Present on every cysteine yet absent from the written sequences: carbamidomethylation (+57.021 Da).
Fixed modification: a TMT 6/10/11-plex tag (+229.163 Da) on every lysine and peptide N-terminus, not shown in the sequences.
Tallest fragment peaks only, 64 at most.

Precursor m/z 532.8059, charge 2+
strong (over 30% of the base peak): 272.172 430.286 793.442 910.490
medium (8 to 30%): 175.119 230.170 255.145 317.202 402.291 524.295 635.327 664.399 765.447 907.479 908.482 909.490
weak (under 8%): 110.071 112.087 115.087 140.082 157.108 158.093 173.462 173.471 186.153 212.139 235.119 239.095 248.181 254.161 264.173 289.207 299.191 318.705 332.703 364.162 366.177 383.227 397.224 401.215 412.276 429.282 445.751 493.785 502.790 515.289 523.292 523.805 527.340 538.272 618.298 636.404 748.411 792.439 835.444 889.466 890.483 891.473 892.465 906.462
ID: SIPHEPR
Match confidence: high
Alternatives: none in contention
Precursor mass error: -0.5 ppm | Share of listed intensity explained: 73% | Bonds covered: 6 of 6 | Source protein: 60S ribosomal protein L25-like protein (CTHT_0023650, G0S507) | Position in protein: 63-69 | Protein's organism: Chaetomium thermophilum | Measured neutral mass: 1063.597 Da | Residues the ladder does not order: none
Identified fragments:
Imm-H: 110.07
Imm-R-NH3: 112.09
y1-H2O: 157.11
y1-NH3: 158.09
y1: 175.12
whole tag: 230.17
internal PH: 235.12
y2-H2O: 254.16
y2-NH3: 255.15
y2: 272.17
a1: 289.21
b1: 317.20
b4^2: 332.70
internal PHE: 364.16
b5^2: 397.22
y3: 401.22
a2: 402.29
b2-H2O: 412.28
b2: 430.29
b6^2: 445.75
precursor-H2O^2: 523.81
precursor-NH3^2: 524.30
b3: 527.34
y4: 538.27
y5-NH3: 618.30
y5: 635.33
a4: 636.40
b4: 664.40
y6: 748.41
a5: 765.45
b5: 793.44

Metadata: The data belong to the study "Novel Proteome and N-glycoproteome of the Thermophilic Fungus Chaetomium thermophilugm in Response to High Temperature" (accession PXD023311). Species sampled: Thermochaetoides thermophila. The study asks how the thermophilic fungus Chaetomium thermophilum adapts to high temperature. Mycelia grown for 3 days at the minimum, optimum and maximum growth temperatures (30, 50 and 55 °C) were compared by TMT-labelled quantitative proteomics and HILIC-enriched N-glycoproteomics. Conditions of this sample: strain: CGMCC 3.17990; material: mycelium; medium: CCM medium; time: 3 days growth; temperature: 30, 50 and 55 °C mixed in one TMT set; fraction: 15. Protease for the digest: trypsin. The instrument was Q Exactive Plus, and the fragmentation method was HCD.